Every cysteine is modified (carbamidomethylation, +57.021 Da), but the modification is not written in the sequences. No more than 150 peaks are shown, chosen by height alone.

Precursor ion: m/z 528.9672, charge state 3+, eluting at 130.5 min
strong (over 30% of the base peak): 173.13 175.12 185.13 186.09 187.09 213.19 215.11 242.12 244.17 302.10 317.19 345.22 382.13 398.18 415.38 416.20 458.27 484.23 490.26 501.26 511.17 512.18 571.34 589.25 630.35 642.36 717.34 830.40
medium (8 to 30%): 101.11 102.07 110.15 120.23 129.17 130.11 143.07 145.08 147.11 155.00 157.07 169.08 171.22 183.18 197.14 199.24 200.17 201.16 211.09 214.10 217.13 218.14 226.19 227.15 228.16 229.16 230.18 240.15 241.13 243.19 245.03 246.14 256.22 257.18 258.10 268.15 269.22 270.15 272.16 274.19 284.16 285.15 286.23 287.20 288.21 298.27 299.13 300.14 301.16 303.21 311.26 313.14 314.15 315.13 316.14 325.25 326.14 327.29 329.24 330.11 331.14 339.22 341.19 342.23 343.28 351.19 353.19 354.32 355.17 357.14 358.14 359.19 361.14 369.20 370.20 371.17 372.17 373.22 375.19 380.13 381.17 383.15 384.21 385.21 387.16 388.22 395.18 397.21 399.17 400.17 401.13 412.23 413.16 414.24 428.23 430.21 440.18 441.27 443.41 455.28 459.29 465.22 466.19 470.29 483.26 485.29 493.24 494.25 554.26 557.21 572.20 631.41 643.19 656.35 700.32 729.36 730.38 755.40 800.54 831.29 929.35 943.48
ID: TLDELEELAILAVR
Confidence: 0.99
Modifications: none; Monoisotopic mass: 1583.8770 Da; Intensity explained: 18%; Neutral mass: 1583.880 Da; Stretches of unproven order: T1-L2, D3-E7
What each peak is: 175.12 y1, 274.19 y2, 345.22 y3, 173.13 y3 2+, 458.27 y4, 571.34 y5, 642.36 y6, 755.40 y7, 215.11 b2, 830.40 b7, 943.48 b8, 656.35 b12 2+, 197.14 b2-H2O, 187.09 a2, 302.10 a3, 459.29 y4 isotope, 643.19 y6 isotope, 831.29 b7 isotope

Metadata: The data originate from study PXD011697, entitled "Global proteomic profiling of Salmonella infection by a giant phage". The sample is from Salmonella phage SPN3US. Enzyme used for proteolysis: trypsin. Measurements were performed with Orbitrap Fusion Lumos as the instrument. The fragment scans are low resolution (about ±0.5 m/z).